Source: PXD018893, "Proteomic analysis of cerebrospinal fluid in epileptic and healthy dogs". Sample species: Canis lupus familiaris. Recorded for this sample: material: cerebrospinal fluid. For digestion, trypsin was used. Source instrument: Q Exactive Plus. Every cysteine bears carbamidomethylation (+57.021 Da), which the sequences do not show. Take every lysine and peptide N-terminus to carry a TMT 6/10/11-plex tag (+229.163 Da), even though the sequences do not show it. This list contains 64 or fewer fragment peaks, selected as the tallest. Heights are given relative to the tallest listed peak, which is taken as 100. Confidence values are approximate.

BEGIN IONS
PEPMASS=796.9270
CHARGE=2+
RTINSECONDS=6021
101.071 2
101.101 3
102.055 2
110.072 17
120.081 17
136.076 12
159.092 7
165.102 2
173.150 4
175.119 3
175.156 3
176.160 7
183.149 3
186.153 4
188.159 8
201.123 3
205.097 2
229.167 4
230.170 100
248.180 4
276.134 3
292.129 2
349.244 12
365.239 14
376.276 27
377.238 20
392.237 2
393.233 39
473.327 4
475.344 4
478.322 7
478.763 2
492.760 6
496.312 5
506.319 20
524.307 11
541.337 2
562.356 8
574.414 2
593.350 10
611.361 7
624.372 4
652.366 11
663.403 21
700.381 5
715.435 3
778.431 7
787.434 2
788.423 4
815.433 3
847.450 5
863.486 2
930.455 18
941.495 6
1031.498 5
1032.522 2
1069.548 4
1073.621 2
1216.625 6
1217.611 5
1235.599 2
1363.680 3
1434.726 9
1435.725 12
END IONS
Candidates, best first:
#1 FFQYDTWK (confidence 99%)
Modifications: only the fixed ones; Formula: C73[13C]8H111N13[15N]2O18; Theoretical neutral mass: 1591.8441 Da; Explained intensity: 56%; Precursor neutral mass: 1591.839 Da; Order not fixed by the main ion series: none
Explained peaks:
- 101.07: Q immonium
- 120.08: F immonium
- 136.08: Y immonium
- 159.09: W immonium
- 230.17: cleaved tag
- 349.24: a1
- 376.28: y1
- 377.24: b1
- 496.31: a2
- 524.31: b2
- 562.36: y2
- 624.37: a3
- 652.37: b3
- 663.40: y3
- 778.43: y4
- 787.43: a4
- 788.42: precursor-NH3++
- 815.43: b4
- 930.46: b5
- 941.50: y5
- 1031.50: b6
- 1069.55: y6
- 1216.63: y7